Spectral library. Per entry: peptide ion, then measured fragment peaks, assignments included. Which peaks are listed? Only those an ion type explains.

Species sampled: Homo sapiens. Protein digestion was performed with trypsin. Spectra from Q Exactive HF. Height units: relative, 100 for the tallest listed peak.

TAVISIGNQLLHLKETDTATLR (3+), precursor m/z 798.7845
145.097 45 a2
173.092 100 b2
175.118 11 y1
185.165 10 internal VI-CO
213.159 9 internal VI
272.161 61 b3
561.336 40 y5
876.971 11 y15++
905.489 46 y16++
906.462 18 y8
1005.554 81 y18++
1034.548 32 y9
1062.082 18 y19++
1147.631 15 y10
1284.693 20 y11
Probability: 0.99